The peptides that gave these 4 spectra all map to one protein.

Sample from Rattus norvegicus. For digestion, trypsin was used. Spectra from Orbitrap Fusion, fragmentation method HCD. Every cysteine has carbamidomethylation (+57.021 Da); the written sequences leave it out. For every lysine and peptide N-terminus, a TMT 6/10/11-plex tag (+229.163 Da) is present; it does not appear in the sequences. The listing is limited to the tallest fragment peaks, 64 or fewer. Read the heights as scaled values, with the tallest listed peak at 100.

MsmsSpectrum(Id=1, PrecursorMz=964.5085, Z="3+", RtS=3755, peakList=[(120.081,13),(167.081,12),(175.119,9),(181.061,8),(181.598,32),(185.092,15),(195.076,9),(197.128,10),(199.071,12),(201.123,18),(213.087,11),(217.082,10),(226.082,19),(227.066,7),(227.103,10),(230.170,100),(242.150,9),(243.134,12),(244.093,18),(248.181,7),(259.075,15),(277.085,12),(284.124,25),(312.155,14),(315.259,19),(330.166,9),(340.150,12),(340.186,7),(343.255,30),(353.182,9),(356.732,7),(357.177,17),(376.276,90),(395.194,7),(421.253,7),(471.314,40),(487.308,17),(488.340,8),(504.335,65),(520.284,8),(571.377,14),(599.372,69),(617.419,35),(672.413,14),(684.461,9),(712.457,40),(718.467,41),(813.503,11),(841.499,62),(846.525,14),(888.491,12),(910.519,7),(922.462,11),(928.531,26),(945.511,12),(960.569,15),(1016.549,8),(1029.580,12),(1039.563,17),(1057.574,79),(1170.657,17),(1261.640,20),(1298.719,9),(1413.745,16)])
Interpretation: IQQLESELQDLEM(ox)ENQTLQK
Conf.: 99%
Annotated peaks:
230.170 → intact tag
376.276 → y1
1057.574 → b7
599.372 → b3
504.335 → y2
841.499 → b5
718.467 → y4
712.457 → b4
471.314 → b2
617.419 → y3
343.255 → b1
928.531 → b6
315.259 → a1
244.093 → internal QD
357.177 → internal LQD
487.308 → y2-NH3
1170.657 → b8
1039.563 → b7-H2O
1413.745 → b10
960.569 → y6
259.075 → internal EM(ox)-H2O
312.155 → internal LES-H2O
571.377 → a3
846.525 → y5
1029.580 → a7
277.085 → internal EM(ox)
199.071 → internal ES-H2O
243.134 → internal LE
813.503 → a5
217.082 → internal ES
242.150 → internal QL
330.166 → internal LES
684.461 → a4
1298.719 → b9
910.519 → b6-H2O

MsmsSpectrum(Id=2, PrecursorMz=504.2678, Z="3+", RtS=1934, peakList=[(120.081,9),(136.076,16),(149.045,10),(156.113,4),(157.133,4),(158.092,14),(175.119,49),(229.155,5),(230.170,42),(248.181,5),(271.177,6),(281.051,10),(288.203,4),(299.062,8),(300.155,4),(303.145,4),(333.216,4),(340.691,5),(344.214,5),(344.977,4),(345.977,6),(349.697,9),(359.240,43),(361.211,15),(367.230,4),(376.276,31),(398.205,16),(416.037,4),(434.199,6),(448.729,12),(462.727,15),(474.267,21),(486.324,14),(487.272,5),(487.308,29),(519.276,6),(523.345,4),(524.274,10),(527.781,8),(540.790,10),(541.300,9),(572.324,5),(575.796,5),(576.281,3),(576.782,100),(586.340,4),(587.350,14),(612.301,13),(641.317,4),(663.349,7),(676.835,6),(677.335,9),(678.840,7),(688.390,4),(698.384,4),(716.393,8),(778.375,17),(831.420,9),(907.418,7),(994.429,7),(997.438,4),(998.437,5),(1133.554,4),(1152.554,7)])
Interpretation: MYRDELDALR
Conf.: 99%
Annotated peaks:
576.782 → b7²⁺
175.119 → y1
359.240 → y3
230.170 → intact tag
474.267 → y4
778.375 → b4-NH3
136.076 → Y immonium
398.205 → b4²⁺
462.727 → b5²⁺
361.211 → b1
587.350 → y5
158.092 → y1-NH3
612.301 → b8²⁺
524.274 → b2
349.697 → y6-H2O²⁺
831.420 → y7
716.393 → y6
1152.554 → b7
907.418 → b5-NH3
663.349 → b3-NH3
271.177 → y2-NH3
340.691 → b3²⁺
575.796 → y9²⁺
333.216 → a1
300.155 → internal LDA
698.384 → y6-H2O
1133.554 → y9-NH3
288.203 → y2

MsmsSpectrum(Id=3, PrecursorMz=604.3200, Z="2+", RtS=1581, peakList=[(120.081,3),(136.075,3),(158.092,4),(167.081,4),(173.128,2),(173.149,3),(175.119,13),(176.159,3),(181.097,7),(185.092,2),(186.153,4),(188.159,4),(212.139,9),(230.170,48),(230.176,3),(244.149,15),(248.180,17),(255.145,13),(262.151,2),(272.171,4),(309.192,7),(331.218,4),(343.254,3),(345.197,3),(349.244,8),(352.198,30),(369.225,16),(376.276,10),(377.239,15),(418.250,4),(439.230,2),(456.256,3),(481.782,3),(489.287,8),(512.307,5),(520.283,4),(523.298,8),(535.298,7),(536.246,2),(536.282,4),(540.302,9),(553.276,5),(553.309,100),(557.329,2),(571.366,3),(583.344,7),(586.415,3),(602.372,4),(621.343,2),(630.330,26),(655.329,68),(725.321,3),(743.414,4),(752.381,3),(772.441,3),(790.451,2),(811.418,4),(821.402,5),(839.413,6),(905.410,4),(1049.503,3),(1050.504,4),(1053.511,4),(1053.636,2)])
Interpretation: FYDPSPPR
Conf.: 99%
Annotated peaks:
553.309 → y5
655.329 → b3
230.170 → intact tag
352.198 → y3-NH3
369.225 → y3
377.239 → b1
175.119 → y1
255.145 → y2-NH3
540.302 → b2
349.244 → a1
535.298 → y5-H2O
839.413 → b5
821.402 → b5-H2O
512.307 → a2
811.418 → a5
272.171 → y2
167.081 → internal PS-H2O
158.092 → y1-NH3
536.282 → y5-NH3
136.075 → Y immonium
120.081 → F immonium
456.256 → y4
752.381 → b4
185.092 → internal PS
439.230 → y4-NH3

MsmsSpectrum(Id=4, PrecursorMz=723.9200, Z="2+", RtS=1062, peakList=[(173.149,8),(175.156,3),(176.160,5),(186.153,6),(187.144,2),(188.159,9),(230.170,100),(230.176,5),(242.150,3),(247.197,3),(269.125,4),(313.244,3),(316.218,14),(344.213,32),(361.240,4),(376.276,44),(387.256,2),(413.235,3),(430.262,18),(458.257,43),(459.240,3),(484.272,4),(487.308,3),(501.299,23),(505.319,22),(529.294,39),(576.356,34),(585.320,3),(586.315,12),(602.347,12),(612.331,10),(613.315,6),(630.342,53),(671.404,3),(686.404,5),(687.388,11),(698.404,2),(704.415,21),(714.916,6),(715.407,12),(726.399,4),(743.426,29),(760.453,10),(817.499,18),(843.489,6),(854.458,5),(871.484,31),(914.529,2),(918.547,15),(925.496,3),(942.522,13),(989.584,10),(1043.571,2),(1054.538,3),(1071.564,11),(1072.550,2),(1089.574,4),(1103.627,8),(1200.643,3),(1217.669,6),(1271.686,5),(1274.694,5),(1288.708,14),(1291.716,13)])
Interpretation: NNATLQAEK
Conf.: 99%
Annotated peaks:
230.170 → intact tag
630.342 → b4
376.276 → y1
458.257 → b2
529.294 → b3
576.356 → y3
344.213 → b1
871.484 → b6
743.426 → b5
501.299 → a3
505.319 → y2
704.415 → y4
817.499 → y5
430.262 → a2
918.547 → y6
316.218 → a1
942.522 → b7
602.347 → a4
715.407 → precursor-NH3²⁺
687.388 → y4-NH3
1071.564 → b8
989.584 → y7
612.331 → b4-H2O
1103.627 → y8
843.489 → a6
613.315 → b4-NH3
714.916 → precursor-H2O²⁺
686.404 → y4-H2O
854.458 → b6-NH3
726.399 → b5-NH3
1054.538 → b8-NH3
242.150 → internal LQ
487.308 → y2-H2O
925.496 → b7-NH3
1043.571 → a8
914.529 → a7

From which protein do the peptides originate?
Coiled coil domain containing 88A (Ccdc88a, A0ABK0LW68).